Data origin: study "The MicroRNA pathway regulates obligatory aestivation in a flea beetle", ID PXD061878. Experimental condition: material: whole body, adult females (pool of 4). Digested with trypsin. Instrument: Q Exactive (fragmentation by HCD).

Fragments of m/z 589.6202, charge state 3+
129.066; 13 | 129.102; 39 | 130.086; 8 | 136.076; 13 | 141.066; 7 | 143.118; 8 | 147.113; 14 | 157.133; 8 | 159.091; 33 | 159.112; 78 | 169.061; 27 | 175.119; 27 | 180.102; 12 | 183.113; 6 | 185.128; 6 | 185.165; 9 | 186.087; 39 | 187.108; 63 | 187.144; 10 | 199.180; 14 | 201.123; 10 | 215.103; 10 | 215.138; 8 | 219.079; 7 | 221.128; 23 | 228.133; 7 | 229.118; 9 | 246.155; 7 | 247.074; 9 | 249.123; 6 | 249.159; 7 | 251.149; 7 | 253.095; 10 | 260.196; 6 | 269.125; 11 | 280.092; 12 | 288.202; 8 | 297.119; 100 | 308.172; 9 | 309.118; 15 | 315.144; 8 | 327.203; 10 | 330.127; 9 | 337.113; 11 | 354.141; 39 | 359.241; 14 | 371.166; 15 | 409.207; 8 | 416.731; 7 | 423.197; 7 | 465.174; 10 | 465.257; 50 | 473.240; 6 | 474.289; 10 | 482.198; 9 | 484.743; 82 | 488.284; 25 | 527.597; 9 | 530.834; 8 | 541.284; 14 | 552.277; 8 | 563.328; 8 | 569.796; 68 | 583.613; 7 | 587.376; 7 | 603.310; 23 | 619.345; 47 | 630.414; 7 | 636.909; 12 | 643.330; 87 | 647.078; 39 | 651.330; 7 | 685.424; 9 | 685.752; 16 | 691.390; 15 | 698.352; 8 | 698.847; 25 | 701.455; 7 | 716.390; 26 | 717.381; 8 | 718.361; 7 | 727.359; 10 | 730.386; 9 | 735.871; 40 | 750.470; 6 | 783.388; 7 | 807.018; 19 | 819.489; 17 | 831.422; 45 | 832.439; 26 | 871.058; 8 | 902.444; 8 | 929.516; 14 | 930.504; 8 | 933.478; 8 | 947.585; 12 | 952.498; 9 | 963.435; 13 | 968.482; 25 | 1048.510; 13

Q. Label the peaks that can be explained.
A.
- 141.066: a2
- 157.133: int. AI-CO
- 169.061: b2
- 175.119: y1
- 185.128: int. AI
- 186.087: int. GQ
- 201.123: int. DL-CO
- 229.118: int. DL
- 251.149: int. LH
- 253.095: int. HD
- 269.125: a3
- 280.092: b3-NH3
- 288.202: y2
- 297.119: b3
- 308.172: int. GLH
- 337.113: b4-NH3
- 354.141: b4
- 359.241: y3
- 371.166: int. GQGQ
- 423.197: int. GLHD
- 465.174: b5-NH3
- 482.198: b5
- 484.743: y8²⁺
- 488.284: y4
- 541.284: y9²⁺
- 569.796: y10²⁺
- 583.613: precursor-H2O³⁺
- 603.310: y5
- 643.330: y11²⁺
- 698.352: y12-H2O²⁺
- 698.847: y12-NH3²⁺
- 716.390: y6
- 727.359: y13-NH3²⁺
- 735.871: y13²⁺
- 831.422: y7
- 968.482: y8

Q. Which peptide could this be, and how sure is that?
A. (-17.03)-QGQGQFGLHDLDEAIR
Probability correct: 0.99